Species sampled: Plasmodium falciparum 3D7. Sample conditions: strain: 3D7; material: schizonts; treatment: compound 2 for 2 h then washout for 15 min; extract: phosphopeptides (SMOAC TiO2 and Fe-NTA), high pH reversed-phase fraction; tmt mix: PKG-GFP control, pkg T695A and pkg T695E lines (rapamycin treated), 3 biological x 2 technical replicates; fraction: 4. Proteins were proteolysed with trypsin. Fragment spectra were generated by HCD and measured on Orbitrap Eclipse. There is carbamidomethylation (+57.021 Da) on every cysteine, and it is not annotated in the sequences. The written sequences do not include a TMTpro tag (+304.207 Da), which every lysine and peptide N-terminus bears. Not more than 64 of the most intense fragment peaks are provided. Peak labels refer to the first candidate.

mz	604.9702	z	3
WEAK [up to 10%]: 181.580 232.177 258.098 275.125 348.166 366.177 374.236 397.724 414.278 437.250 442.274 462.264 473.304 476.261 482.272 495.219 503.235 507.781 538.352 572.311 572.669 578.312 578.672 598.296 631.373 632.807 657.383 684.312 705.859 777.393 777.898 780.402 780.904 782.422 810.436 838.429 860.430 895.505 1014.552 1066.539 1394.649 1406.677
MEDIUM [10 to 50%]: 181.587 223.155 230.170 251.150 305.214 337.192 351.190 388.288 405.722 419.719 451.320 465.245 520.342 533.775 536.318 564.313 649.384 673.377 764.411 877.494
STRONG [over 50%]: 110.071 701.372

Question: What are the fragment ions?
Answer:
110.071 imm H
701.372 b3
564.313 b2
465.245 b1
673.377 a3
764.411 y4-H3PO4
419.719 b4(2+)
877.494 y5-H3PO4
649.384 y3-H3PO4
305.214 intact tag
451.320 y1
536.318 a2
251.150 internal-HL
223.155 internal-HL-CO
520.342 y2-H3PO4
351.190 b3(2+)
533.775 b6(2+)
507.781 y6-H3PO4(2+)
572.311 p-H3PO4(3+)
476.261 b5(2+)
838.429 b4
1014.552 y6-H3PO4
366.177 internal-HLD
437.250 a1
810.436 a4
632.807 b8-H3PO4(2+)
275.125 internal-HH
598.296 b7(2+)
1066.539 b6
503.235 internal-HHLD
495.219 internal-HLDE

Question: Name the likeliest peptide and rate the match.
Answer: CVHHLDES[Phospho]K [0.99]

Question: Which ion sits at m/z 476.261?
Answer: The signal at m/z 476.261 corresponds to b5(2+), namely the first 5 residues (CVHHL), charge 2+.